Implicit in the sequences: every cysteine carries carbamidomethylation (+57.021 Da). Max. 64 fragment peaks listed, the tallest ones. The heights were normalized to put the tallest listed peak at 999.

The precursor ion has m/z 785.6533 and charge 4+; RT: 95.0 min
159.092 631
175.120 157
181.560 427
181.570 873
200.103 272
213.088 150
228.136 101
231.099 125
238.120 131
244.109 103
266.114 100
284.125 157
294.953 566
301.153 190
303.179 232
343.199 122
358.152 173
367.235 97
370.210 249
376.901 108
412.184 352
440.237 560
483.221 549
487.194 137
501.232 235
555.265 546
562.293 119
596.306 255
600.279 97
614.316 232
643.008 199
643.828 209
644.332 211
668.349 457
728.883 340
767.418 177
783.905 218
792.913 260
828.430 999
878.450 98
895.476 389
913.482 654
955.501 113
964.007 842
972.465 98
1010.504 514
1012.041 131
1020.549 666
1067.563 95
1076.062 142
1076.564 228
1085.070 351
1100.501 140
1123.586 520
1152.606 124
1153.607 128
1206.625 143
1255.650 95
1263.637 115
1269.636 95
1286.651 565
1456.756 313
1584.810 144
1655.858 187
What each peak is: y1 = 175.120, y2 = 303.179, y3 = 440.237, y4 = 555.265, y5 = 668.349, y6 = 767.418, y7 = 895.476, y8 = 1010.504, y9 = 1123.586, y9++ = 562.293, y10 = 1286.651, y10++ = 643.828, y11 = 1456.756, y11++ = 728.883, y12 = 1584.810, y12++ = 792.913, y13 = 1655.858, y13++ = 828.430, y14++ = 913.482, y15++ = 964.007, y15+++ = 643.008, y16++ = 1020.549, y17++ = 1085.070, y19++ = 1206.625, y20++ = 1263.637, b2 = 231.099, b5 = 501.232, b6 = 614.316, b10 = 1100.501, y7-NH3 = 878.450, y10-NH3 = 1269.636, y12-H2O++ = 783.905, y15-NH3++ = 955.501, y16-NH3++ = 1012.041, y17-H2O++ = 1076.062, y17-NH3++ = 1076.564, b2-H2O = 213.088, b3-H2O = 284.125, b4-H2O = 412.184, b5-H2O = 483.221, b6-H2O = 596.306, internal-AQ = 200.103, internal-IN = 228.136, internal-GW = 244.109, internal-TAQ = 301.153, internal-TK(ac)A = 343.199, internal-NGW = 358.152, internal-K(ac)AQ = 370.210, internal-NGWE = 487.194, imm(W) = 159.092, y10++ isotope = 644.332
Peptide call: ETAQAINGWELTK(ac)AQK(ac)YLDQVLDHQR
Chance of being right: 90%
Molecular formula: C138H215N39O45
Theoretical neutral mass: 3138.5734 Da
Precursor mass error: +3.4 ppm
Backbone bonds with an ion: 21 of 25
From protein: Large ribosomal subunit protein uL22B (RPL17B, P46990)
Position in protein: 31-56
Taxon: Saccharomyces cerevisiae
Observed mass: 3138.584 Da
Order not fixed by the main ion series: E1-T2, A3-A5, G8-W9

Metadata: Sample origin: Saccharomyces cerevisiae. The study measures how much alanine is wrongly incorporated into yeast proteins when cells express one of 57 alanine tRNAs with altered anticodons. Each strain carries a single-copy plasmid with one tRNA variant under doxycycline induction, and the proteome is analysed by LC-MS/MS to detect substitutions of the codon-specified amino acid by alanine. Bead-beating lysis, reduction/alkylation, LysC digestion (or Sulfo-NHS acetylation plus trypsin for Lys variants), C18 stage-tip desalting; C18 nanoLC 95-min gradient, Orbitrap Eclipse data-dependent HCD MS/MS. Recorded for this sample: material: cells; medium: medium lacking leucine and uracil. Proteins were proteolysed with trypsin. For these measurements the instrument was Orbitrap Eclipse and fragmentation was done by HCD.